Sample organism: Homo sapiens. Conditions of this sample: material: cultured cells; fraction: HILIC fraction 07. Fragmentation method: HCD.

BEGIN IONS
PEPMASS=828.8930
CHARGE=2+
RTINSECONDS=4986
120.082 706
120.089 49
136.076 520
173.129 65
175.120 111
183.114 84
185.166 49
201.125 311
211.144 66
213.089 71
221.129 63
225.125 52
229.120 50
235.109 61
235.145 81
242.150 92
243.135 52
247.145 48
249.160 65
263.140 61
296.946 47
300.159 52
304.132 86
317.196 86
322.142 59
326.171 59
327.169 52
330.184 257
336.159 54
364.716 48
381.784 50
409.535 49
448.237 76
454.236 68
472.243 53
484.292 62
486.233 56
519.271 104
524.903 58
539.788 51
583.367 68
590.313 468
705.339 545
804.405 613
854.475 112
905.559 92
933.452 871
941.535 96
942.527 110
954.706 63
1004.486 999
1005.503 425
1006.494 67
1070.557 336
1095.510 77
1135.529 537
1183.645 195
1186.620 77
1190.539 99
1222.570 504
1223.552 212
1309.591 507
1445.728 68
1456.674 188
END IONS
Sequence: VTFSSMAEVDAAMAAR - near certain, 99%
Error: +4.1 ppm
Taxon: Homo sapiens
Precursor neutral mass: 1655.771 Da
Peak labels: 120.082 Imm-F | 173.129 a2 | 175.120 y1 | 183.114 b2-H2O | 201.125 b2 | 229.120 int(EV) | 235.109 int(FS) | 300.159 int(AEV) | 304.132 int(FSS-H2O) | 317.196 y3 | 322.142 int(FSS) | 330.184 b3-H2O | 336.159 int(TFS) | 448.237 y4 | 519.271 y5 | 590.313 y6 | 705.339 y7 | 804.405 y8 | 933.452 y9 | 1004.486 y10 | 1135.529 y11 | 1222.570 y12 | 1309.591 y13 | 1456.674 y14